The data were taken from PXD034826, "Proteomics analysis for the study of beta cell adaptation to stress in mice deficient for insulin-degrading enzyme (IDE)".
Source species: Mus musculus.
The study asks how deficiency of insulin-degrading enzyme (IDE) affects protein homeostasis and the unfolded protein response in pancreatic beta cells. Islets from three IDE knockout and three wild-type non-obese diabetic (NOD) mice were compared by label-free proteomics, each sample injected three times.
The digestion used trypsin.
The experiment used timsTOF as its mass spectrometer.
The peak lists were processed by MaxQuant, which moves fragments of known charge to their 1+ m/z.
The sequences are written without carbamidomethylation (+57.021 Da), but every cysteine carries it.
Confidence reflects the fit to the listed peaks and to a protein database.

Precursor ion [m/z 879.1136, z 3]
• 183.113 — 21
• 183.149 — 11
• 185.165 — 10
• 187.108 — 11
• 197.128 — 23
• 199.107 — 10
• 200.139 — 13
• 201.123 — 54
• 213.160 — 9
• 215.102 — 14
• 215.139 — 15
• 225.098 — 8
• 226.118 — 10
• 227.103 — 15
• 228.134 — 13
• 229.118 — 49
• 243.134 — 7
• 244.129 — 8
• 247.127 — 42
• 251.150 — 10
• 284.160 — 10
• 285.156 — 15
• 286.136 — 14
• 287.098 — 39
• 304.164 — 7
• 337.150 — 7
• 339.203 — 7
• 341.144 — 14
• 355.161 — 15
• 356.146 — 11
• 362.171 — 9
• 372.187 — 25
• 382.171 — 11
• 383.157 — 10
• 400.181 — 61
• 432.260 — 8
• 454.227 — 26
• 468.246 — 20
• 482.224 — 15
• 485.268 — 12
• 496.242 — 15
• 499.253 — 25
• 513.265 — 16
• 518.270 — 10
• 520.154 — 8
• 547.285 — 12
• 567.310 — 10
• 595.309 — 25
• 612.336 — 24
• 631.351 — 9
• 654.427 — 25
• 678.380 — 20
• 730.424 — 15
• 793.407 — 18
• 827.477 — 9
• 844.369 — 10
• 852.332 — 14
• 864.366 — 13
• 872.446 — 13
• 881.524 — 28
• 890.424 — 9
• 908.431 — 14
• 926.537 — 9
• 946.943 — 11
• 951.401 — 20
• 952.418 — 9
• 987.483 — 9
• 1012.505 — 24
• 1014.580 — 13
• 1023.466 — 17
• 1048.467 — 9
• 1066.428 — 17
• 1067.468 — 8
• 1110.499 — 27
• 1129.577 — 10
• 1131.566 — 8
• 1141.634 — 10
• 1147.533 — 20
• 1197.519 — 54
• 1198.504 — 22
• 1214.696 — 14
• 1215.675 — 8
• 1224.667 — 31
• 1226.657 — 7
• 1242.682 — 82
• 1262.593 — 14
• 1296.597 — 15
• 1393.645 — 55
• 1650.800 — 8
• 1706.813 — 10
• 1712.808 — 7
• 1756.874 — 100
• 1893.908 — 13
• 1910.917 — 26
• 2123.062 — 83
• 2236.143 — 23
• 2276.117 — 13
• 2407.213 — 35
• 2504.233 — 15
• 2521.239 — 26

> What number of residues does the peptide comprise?
It has 24 residues.

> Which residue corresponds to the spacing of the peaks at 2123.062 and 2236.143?
Between the peaks lies a gap of 113.081, matching leucine or isoleucine (L/I), for which the residue mass is 113.084.

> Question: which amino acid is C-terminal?
Leucine or isoleucine (L/I)

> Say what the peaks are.
247.127	y2
678.380	y6
793.407	y7
908.431	y8
1023.466	y9
1110.499	y10
1197.519	y11
1296.597	y12
1393.645	y13
1910.917	y17
1012.505	y18 2+
2123.062	y19
2236.143	y20
2407.213	y22
229.118	b2
286.136	b3
400.181	b4
513.265	b5
612.336	b6
881.524	b8
1141.634	b10
1242.682	b11
2504.233	b23
890.424	y8-H2O
1893.908	y17-NH3
946.943	y17-H2O 2+
382.171	b4-H2O
383.157	b4-NH3
496.242	b5-NH3
595.309	b6-NH3
432.260	b8-H2O 2+
1224.667	b11-H2O
201.123	a2
372.187	a4
485.268	a5
185.165	int. LV-CO
187.108	int. VS
197.128	int. PV
199.107	int. TP
200.139	int. NL-CO
213.160	int. LV
215.102	int. VD
228.134	int. NL
244.129	int. DK
284.160	int. PVS
285.156	int. GNL
287.098	int. DGN
304.164	int. GFV
362.171	int. PYT
518.270	int. RPYT

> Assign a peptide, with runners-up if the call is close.
IDGNLVIRPYTPVSSDDDKGFVDL - 99%

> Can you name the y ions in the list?
y2, y6, y7, y8, y9, y10, y11, y12, y13, y17, y18, y19, y20 and y22.

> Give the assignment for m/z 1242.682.
Ion: b11. m/z: 1242.682. Corresponds to the first 11 residues (IDGNLVIRPYT), charge 1+.

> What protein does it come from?
NADH-cytochrome b5 reductase 3 (Cyb5r3, Q9DCN2), residues 85 to 108.

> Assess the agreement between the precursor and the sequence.
The theoretical m/z is 879.1132, which gives an error of +0.5 ppm.